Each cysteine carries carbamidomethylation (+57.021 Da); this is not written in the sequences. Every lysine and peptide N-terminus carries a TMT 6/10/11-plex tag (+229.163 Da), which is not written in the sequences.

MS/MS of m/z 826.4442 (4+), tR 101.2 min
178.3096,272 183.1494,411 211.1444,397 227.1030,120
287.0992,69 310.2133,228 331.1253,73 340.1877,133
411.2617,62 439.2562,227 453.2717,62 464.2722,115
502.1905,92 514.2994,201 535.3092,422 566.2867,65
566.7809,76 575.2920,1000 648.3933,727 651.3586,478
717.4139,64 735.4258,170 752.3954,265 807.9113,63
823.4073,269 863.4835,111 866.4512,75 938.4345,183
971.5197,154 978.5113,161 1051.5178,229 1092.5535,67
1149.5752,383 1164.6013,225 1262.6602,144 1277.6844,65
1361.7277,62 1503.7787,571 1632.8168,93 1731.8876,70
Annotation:
* 514.2994 = y4
* 651.3586 = y5 +H
* 823.4073 = y7 +GD
* 938.4345 = y8 +D
* 1051.5178 = y9 +L
* 1164.6013 = y10 +L
* 1277.6844 = y11 +I
* 1503.7787 = y13 +PE
* 752.3954 = y13²⁺
* 1632.8168 = y14 +E
* 1731.8876 = y15 +V
* 866.4512 = y15²⁺
* 971.5197 = y17²⁺ +PI
* 464.2722 = b2 +YA
* 535.3092 = b3 +A
* 648.3933 = b4 +I
* 735.4258 = b5 +S
* 863.4835 = b6 +Q
* 978.5113 = b7 +D
* 1092.5535 = b8 +N
* 1149.5752 = b9 +G
* 1262.6602 = b10 +L
* 1361.7277 = b11 +V
* 807.9113 = y14-H2O²⁺
* 717.4139 = b5-H2O
* 183.1494 = internal-PI-CO
* 211.1444 = internal-PI
* 227.1030 = internal-EP
* 287.0992 = internal-DNG
* 310.2133 = internal-LVP
* 331.1253 = internal-SQD
* 340.1877 = internal-PEI
* 439.2562 = internal-PIVE
* 453.2717 = internal-PEIL
Sequence: YAAISQDNGLVPIVEPEILLDGDHPIER
Certainty: 99%
Lower-ranked matches: none
Molecular formula: C145[13C]4H237N36[15N]O47
Monoisotopic mass: 3301.7397 Da
Bonds covered: 20 of 27
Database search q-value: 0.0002
Precursor neutral mass: 3301.748 Da

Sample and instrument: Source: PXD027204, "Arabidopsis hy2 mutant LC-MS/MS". Taxonomy: Arabidopsis thaliana. The study asks how the phytochromobilin synthase gene HY2 takes part in the salt stress response of Arabidopsis. Seedlings of wild type (Col-4) and the hy2 mutant were treated with 200 mM NaCl or water (mock) for 5 h. Proteins were compared by TMT6-labelled quantitative proteomics with peptide pre-fractionation. Enzymatic digestion was performed using trypsin. Spectra were recorded on Orbitrap Fusion Lumos using HCD fragmentation.